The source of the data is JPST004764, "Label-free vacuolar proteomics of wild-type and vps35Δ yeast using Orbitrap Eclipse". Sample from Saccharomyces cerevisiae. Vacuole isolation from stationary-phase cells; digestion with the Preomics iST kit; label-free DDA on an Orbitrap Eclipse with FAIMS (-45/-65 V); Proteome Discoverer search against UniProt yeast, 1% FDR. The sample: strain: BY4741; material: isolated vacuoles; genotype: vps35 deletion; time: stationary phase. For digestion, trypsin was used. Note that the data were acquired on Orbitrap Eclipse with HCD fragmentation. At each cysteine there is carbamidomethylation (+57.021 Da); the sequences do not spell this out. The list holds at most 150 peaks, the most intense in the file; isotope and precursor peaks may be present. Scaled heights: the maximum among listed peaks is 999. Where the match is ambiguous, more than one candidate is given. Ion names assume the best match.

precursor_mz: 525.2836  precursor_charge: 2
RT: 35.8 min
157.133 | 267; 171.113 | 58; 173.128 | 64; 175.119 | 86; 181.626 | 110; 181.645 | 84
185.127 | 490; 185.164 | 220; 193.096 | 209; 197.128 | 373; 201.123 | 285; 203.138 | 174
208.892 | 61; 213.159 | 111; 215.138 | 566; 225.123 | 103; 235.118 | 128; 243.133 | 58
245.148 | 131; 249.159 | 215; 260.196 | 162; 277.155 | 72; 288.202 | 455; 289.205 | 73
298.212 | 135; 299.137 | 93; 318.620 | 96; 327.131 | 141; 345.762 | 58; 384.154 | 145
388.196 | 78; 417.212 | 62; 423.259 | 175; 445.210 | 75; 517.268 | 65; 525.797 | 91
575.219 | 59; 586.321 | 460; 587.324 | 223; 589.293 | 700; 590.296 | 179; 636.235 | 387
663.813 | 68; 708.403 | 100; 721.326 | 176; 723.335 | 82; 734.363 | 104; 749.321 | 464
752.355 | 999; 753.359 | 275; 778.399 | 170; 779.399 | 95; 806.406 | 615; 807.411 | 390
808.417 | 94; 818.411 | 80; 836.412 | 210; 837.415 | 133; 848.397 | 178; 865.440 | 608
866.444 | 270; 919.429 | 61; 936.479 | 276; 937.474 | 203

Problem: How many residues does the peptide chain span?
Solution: 9 residues long.

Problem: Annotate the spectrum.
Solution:
m/z 157.133: a2
m/z 175.119: y1
m/z 185.127: b2
m/z 288.202: y2
m/z 289.205: y2 M+1
m/z 298.212: b3
m/z 589.293: y5
m/z 590.296: y5 M+1
m/z 752.355: y6
m/z 753.359: y6 M+1
m/z 865.440: y7
m/z 866.444: y7 M+1
m/z 936.479: y8
m/z 937.474: y8 M+1

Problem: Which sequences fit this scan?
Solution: LALYGEDIR
Probability correct: 99%

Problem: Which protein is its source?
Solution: Phospholipid-transporting ATPase DNF1 (DNF1, P32660), residues 1079 to 1087.

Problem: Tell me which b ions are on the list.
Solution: b2 and b3.

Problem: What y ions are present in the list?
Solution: y1, y2, y5, y6, y7 and y8.